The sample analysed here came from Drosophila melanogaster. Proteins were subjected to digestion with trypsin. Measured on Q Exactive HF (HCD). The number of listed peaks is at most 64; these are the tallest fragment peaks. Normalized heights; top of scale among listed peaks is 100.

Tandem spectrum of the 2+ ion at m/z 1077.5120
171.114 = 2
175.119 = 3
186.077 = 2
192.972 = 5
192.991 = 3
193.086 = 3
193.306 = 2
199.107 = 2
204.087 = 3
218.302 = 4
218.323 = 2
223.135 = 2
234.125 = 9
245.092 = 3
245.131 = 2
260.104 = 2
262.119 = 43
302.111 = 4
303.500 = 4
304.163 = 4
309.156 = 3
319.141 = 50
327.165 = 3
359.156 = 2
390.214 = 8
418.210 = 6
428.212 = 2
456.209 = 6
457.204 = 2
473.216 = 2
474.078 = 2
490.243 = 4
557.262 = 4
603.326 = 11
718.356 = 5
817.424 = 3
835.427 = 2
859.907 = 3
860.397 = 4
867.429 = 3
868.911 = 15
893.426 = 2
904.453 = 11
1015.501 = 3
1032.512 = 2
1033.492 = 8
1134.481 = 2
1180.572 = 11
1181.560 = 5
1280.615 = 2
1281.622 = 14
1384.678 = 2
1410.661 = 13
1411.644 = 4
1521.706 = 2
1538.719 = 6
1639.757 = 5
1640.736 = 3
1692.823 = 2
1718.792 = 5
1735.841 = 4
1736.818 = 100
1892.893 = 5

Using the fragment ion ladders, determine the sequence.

Neutral precursor mass: 2153.009 Da, from m/z 1077.5120 at charge 2+.

y-ion ladder, read starting at the C-terminus, from H2O plus a proton (19.018):
y1 175.119: +156.101 = R
y2 304.163: +129.044 = E
y3 490.243: +186.080 = W
y4 603.326: +113.083 = L/I
y5 718.356: +115.030 = D
y6 817.424: +99.068 = V
y7 904.453: +87.029 = S
y8 1033.492: +129.039 = tentatively E
y9 1180.572: +147.080 = F
y10 1281.622: +101.050 = T
y11 1410.661: +129.039 = E
y12 1538.719: +128.058 = Q
y13 1639.757: +101.038 = T
y14 1736.818: +97.061 = P
y16 1892.893: +156.075 = a gap that could be G + V
End of the y ladder to MH+: 261.12 = a gap that could be F + N

b ions in order from the N-terminus, measured from a proton (1.007):
b2 262.119: +261.112 = a gap that could be F + N
b3 319.141: +57.022 = G
b4 418.210: +99.069 = V

Combined: (261.112 Da)GVPTQETF(129.039 Da)SVDLWER. These steps give only the mass of each gap. L stands for leucine or isoleucine, which have the same mass.

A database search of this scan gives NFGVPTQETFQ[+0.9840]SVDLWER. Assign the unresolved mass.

Gap 261.112 -> NF (261.111)
Gap 129.039 -> Q[+0.9840] (129.043)
Whole peptide: calculated 2153.007 Da, measured 2153.009.

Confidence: 98%
Peaks accounted for:
* 1736.818 = y(14)
* 319.141 = b(3)
* 262.119 = b(2)
* 868.911 = y(14)²⁺
* 1281.622 = y(10)
* 1410.661 = y(11)
* 904.453 = y(7)
* 1180.572 = y(9)
* 603.326 = y(4)
* 234.125 = a(2)
* 390.214 = a(4)
* 1033.492 = y(8)
* 1538.719 = y(12)
* 456.209 = int. PTQE
* 418.210 = b(4)
* 1718.792 = y(14)-H2O
* 1639.757 = y(13)
* 1892.893 = y(16)
* 718.356 = y(5)
* 557.262 = int. PTQET
* 302.111 = b(3)-NH3
* 860.397 = y(14)-NH3²⁺
* 490.243 = y(3)
* 304.163 = y(2)
* 309.156 = int. PTQ-H2O
* 245.092 = b(2)-NH3
* 859.907 = y(14)-H2O²⁺
* 817.424 = y(6)
* 175.119 = y(1)
* 327.165 = int. PTQ
* 359.156 = int. TQE
* 1521.706 = y(12)-NH3
* 473.216 = y(3)-NH3
* 199.107 = int. PT
* 171.114 = int. PT-CO